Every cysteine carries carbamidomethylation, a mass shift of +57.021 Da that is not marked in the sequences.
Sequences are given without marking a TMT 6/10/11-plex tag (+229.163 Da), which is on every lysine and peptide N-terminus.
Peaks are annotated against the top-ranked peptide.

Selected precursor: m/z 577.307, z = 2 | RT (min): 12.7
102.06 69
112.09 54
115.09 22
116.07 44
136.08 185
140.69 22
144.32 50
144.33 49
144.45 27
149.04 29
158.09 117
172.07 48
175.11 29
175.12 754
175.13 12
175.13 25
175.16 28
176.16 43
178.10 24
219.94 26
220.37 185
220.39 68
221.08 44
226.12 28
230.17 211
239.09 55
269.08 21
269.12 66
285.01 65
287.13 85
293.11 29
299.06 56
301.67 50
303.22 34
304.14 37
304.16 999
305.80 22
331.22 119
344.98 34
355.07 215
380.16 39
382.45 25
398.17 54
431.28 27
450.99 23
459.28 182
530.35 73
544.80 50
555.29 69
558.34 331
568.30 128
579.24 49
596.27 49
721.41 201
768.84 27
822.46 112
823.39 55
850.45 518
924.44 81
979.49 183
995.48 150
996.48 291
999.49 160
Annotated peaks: y1 +R at 175.12, y2 +E at 304.16, y4 +YE at 596.27, y6 +QV at 823.39, b1 +T at 331.22, b2 +Q at 459.28, b3 +V at 558.34, b4 +Y at 721.41, b5 +E at 850.45, b6 +E at 979.49, y1-NH3 at 158.09, y2-NH3 at 287.13, y4-NH3 at 579.24, a1 at 303.22, a2 at 431.28, a3 at 530.35, a5 at 822.46, precursor-H2O 2+ at 568.30, int(YE) at 293.11, immonium E at 102.06, immonium R-NH3 at 112.09, immonium Y at 136.08, cleaved tag at 230.17
ID: TQVYEER, fairly high
PTMs: only the fixed ones | Theoretical neutral mass: 1152.5978 Da | Bonds covered: 6 of 6 | Protein match: Beta-phosphoglucomutase (DQK91_13155, A0A6P1ZF19) | Taxon: Oceanidesulfovibrio marinus | Measured neutral mass: 1152.599 Da | Order not shown by the fragments: none

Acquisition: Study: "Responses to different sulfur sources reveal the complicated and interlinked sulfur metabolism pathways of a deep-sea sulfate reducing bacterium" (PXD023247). The sample derives from Oceanidesulfovibrio marinus. Sample conditions: run type: fraction series; strain: CS1; material: cells. For digestion, trypsin was used. For these measurements the instrument was Q Exactive Plus and fragmentation was done by HCD.